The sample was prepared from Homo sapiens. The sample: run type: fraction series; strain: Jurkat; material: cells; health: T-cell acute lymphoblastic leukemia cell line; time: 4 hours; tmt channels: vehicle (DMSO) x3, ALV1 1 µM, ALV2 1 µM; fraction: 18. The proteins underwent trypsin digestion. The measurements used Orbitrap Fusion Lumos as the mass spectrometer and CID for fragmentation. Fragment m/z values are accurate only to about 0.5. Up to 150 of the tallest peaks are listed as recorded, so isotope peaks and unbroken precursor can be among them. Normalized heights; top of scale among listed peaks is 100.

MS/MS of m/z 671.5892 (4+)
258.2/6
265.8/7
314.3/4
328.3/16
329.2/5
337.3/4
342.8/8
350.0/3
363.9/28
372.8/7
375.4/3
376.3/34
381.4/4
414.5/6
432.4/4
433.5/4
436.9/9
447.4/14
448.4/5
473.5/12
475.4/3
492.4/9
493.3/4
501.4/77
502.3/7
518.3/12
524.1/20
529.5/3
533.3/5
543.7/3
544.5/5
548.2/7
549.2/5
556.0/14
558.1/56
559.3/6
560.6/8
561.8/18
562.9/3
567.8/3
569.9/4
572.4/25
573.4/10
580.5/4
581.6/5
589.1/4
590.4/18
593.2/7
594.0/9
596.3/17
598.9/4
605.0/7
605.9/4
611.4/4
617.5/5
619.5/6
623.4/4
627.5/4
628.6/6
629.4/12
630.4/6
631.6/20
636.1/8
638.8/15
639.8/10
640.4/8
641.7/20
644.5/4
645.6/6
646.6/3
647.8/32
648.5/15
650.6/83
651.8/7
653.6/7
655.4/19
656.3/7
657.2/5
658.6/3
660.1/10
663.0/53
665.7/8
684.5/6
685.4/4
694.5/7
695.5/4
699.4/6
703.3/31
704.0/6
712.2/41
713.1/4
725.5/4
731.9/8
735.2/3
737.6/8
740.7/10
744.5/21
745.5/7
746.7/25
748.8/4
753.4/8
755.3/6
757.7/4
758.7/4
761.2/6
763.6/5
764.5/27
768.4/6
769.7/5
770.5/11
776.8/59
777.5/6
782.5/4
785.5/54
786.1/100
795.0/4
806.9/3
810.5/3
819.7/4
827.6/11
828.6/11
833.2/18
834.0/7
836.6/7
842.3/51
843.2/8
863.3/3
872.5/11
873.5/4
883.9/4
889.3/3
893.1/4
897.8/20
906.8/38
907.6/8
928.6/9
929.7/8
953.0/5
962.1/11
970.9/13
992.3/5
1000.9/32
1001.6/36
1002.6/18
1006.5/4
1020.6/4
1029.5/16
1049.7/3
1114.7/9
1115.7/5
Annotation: {"376.3": "y1 +K(+229.16)", "447.4": "y2 +A", "627.5": "y4 +PT(-18.01)", "684.5": "y5 +G", "928.6": "y7 +ED", "590.4": "y9^2+ +NH", "712.2": "y11^2+ +QD", "785.5": "y12^2+ +F", "842.3": "y13^2+ +I", "906.8": "y14^2+ +E", "970.9": "y15^2+ +Q", "473.5": "b2 +(+229.16)-DQ", "572.4": "b3 +V", "744.5": "b5 +TA", "872.5": "b6 +Q", "1001.6": "b7 +E", "1114.7": "b8 +I", "1000.9": "b15^2+", "1029.5": "b16^2+ +G", "655.4": "b4-18", "647.8": "y10^2+ or y15^3+", "448.4": "y2 13C", "573.4": "b3 13C", "656.3": "b4-18 13C", "745.5": "b5 13C", "873.5": "b6 13C", "1002.6": "b7 13C", "1115.7": "b8 13C"}
Top candidate: (+229.16)-DQVTAQEIFQDNHEDGPT(-18.01)AK(+229.16)
Est. probability: 40%
Lower-ranked matches: (+229.16)-DQVTAQEIFQDNHED(-18.01)GPTAK(+229.16) (30%); (+229.16)-DQVTAQEIFQDNHE(-18.01)DGPTAK(+229.16) (10%); something else (20%)
Same sequence; the site is what is uncertain.
Observed mass: 2682.328 Da